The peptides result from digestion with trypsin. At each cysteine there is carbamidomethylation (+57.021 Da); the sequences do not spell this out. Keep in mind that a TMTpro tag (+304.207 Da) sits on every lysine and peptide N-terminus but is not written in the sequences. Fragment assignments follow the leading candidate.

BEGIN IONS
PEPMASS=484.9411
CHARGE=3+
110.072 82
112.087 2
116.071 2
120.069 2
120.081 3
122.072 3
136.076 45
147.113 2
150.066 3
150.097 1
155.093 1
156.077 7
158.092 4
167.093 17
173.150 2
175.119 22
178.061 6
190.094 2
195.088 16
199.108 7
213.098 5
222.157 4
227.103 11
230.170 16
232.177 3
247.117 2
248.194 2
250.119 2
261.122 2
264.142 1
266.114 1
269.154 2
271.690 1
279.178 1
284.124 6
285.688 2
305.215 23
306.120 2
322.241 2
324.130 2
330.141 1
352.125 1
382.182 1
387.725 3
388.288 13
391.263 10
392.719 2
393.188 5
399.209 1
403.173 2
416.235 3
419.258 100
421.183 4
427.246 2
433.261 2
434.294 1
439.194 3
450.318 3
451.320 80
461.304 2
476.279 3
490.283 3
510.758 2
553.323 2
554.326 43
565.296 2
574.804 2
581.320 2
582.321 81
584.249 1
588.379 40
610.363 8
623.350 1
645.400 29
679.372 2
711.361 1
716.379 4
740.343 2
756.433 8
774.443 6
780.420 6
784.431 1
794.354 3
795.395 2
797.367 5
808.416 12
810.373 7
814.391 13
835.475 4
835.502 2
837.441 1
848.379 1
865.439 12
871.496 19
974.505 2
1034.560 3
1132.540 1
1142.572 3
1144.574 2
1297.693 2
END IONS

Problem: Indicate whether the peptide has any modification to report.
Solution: None to report.

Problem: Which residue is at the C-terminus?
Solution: K (lysine).

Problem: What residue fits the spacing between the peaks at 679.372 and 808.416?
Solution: It works out to 129.044, which fits glutamate (E) (residue mass 129.043).

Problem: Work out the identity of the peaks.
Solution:
110.072  immonium H
136.076  immonium Y
167.093  GH-CO internal
195.088  GH internal
199.108  PE-CO internal
227.103  PE internal
261.122  YP internal
266.114  PEG-H2O internal
284.124  PEG internal
305.215  intact tag
306.120  EGH-H2O internal
324.130  EGH internal
387.725  y4 2+
391.263  a1
419.258  b1
421.183  PEGH internal
427.246  y5-H2O 2+
434.294  y1-NH3
451.320  y1
554.326  a2
565.296  b2-NH3
582.321  b2
588.379  y2
645.400  y3
679.372  b3
756.433  y4-H2O
774.443  y4
780.420  a4
808.416  b4
837.441  a5
865.439  b5
871.496  y5
1034.560  y6

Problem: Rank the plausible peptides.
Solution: NYPEGHK - 0.99